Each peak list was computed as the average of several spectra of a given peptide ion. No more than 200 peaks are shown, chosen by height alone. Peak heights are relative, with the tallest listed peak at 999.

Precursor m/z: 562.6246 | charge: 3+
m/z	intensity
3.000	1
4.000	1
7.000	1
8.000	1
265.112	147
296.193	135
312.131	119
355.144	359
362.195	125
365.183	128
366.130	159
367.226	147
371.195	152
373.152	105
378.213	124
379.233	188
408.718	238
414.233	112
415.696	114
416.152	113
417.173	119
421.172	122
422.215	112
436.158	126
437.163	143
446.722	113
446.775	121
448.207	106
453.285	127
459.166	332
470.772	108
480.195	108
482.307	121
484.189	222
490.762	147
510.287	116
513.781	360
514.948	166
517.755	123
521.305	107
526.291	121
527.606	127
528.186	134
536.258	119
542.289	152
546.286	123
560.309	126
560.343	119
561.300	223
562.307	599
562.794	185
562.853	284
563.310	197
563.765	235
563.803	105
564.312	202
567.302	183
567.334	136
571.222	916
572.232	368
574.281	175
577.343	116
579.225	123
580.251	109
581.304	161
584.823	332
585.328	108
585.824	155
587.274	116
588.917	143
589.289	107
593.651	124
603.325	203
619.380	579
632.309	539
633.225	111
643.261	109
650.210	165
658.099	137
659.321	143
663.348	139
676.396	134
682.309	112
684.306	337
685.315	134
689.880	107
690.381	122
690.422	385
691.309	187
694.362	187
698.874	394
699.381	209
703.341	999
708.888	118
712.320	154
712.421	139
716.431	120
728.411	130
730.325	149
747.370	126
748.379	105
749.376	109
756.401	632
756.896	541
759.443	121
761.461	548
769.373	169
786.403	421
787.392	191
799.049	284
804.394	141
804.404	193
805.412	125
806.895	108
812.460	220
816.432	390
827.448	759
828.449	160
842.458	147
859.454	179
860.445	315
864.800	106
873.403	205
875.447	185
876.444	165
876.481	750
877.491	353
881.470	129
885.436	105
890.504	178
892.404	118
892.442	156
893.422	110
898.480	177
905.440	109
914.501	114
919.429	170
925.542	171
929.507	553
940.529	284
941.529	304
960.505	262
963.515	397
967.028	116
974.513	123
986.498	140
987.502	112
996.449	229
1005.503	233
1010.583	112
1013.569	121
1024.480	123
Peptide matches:
* SSDDIDILHTESLIK [high, 90%]
Mods: none
Peaks accounted for:
  414.23 y7++
  470.77 y8++
  584.82 y10++
  585.33 y10++ M+1
  585.82 y10++ M+2
  633.23 b6
  689.88 y12-H2O++
  690.38 y12-H2O++ M+1
  698.87 y12++
  699.38 y12++ M+1
  827.45 y7
  828.45 y7 M+1
  940.53 y8
  941.53 y8 M+1
  996.45 b9

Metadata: Origin (species): Zea mays. Fragmented by CID.